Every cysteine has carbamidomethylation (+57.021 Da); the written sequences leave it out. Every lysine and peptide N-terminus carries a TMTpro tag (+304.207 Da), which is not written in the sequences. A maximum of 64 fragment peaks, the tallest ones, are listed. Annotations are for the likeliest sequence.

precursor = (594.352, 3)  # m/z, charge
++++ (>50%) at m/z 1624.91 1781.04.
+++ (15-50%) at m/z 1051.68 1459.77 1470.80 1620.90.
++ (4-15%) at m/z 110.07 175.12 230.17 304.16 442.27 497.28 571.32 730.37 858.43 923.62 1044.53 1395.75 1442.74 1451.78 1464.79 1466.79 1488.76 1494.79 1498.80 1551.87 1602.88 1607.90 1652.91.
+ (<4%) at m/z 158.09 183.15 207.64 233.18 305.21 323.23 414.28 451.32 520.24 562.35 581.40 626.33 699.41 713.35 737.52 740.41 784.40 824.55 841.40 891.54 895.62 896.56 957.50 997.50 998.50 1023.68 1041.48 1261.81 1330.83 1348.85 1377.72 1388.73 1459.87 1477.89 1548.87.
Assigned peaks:
175.12  y1
304.16  y2
520.24  y4
730.37  y6
858.43  y7
957.50  y8
1044.53  y9
737.52  b1
824.55  b2
923.62  b3
1051.68  b4
1261.81  b6
1348.85  b7
1477.89  b8
158.09  y1-NH3
713.35  y6-NH3
841.40  y7-NH3
1330.83  b7-H2O
1459.87  b8-H2O
895.62  a3
1023.68  a4
1781.04  parent
305.21  tag ion
Sequence: KSVQPISEER - 0.99
Modified residues: only the fixed ones; Theoretical neutral mass: 1780.0340 Da; Backbone bonds with an ion: 8 of 9; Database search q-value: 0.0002

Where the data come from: Species of origin: Rattus norvegicus. Conditions of this sample: material: hippocampus; time: young adult (8 weeks old at start); tmt mix: ethanol gavage and water gavage rats; fraction: 5. Protein cleavage by trypsin. Which instrument? Q Exactive HF.